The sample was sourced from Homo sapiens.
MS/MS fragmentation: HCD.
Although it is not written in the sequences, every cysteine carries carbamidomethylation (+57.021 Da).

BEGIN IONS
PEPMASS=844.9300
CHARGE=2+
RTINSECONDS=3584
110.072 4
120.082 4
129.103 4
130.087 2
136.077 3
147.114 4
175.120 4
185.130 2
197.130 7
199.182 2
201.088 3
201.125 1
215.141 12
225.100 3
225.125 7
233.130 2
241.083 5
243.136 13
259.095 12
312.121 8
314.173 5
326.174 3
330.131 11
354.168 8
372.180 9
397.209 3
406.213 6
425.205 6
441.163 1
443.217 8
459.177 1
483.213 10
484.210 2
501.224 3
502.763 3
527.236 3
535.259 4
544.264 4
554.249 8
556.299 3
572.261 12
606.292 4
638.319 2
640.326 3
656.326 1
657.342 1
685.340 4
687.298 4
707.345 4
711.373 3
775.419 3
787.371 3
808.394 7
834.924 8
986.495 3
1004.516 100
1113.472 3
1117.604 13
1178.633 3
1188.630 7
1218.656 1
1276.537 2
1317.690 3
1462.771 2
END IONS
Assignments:
* 147.114 = y1+
* 406.213 = y4+
* 535.259 = y5+
* 606.292 = y6+
* 707.345 = y7+
* 808.394 = y8+
* 1004.516 = y10+
* 502.763 = y10++
* 1117.604 = y11+
* 1188.630 = y12+
* 1317.690 = y13+
* 243.136 = b2+
* 372.180 = b3+
* 501.224 = b4+
* 572.261 = b5+
* 685.340 = b6+
* 129.103 = y1-H2O+
* 130.087 = y1-NH3+
* 201.125 = y2-NH3+
* 986.495 = y10-H2O+
* 225.125 = b2-H2O+
* 354.168 = b3-H2O+
* 483.213 = b4-H2O+
* 554.249 = b5-H2O+
* 215.141 = a2+
* 544.264 = a5+
* 185.130 = internal AL
* 197.130 = internal PV
* 201.088 = internal EA
* 241.083 = internal EE-H2O
* 259.095 = internal EE
* 312.121 = internal EEA-H2O
* 314.173 = internal EAL
* 330.131 = internal EEA
* 443.217 = internal LEEA
Shortlist:
- ELEEALPVTTAEGMAK | 0.99
Mods: none | Molecular formula: C72H121N17O27S | Precursor mass error: +6.9 ppm | Intensity explained: 79% | Bonds covered: 11 of 15 | Measured neutral mass: 1687.845 Da | Order taken from the database: E1-L2, P7-V8, G13-A15